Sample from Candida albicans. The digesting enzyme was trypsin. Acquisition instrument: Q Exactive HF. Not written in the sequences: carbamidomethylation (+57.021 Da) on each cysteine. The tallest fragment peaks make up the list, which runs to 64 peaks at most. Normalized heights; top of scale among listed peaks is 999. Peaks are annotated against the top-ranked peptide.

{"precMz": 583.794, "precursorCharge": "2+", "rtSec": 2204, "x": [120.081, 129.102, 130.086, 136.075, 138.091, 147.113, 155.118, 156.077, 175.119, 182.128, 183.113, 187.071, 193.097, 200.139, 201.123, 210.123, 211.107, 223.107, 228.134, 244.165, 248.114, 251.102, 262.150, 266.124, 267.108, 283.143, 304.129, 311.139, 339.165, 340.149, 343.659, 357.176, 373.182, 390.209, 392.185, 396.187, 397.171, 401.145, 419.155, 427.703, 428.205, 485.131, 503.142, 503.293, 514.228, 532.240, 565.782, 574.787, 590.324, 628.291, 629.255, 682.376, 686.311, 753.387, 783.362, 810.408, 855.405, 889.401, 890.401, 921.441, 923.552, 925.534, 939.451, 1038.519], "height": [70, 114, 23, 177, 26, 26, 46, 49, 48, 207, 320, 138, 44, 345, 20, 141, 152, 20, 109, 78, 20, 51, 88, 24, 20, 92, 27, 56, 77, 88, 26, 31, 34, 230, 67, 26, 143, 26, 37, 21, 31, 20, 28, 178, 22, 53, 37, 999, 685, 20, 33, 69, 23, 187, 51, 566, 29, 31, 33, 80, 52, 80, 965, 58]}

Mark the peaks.
175.119 (y1), 262.150 (y2), 390.209 (y3), 503.293 (y4), 590.324 (y5), 753.387 (y6), 810.408 (y7), 939.451 (y8), 1038.519 (y9), 228.134 (b2), 357.176 (b3), 373.182 (y3-NH3), 921.441 (y8-H2O), 210.123 (b2-H2O), 211.107 (b2-NH3), 339.165 (b3-H2O), 340.149 (b3-NH3), 396.187 (b4-H2O), 397.171 (b4-NH3), 200.139 (a2), 574.787 (prec-H2O++), 183.113 (internal-SI-H2O), 187.071 (internal-EG), 201.123 (internal-SI), 223.107 (internal-YS-CO), 251.102 (internal-YS), 136.075 (imm(Y))

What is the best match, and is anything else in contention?
QVEGYSIQSR
Estimated probability: 99%

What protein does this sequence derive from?
Proteasome subunit beta (PRE7, A0A1D8PLK1), residues 52 to 61.

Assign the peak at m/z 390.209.
m/z 390.209 is labelled y3, which refers to the last 3 residues (QSR), charge 1+.

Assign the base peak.
At m/z 574.787 the ion is prec-H2O++, which denotes the whole peptide after loss of water.

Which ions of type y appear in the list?
y1, y2, y3, y4, y5, y6, y7, y8 and y9.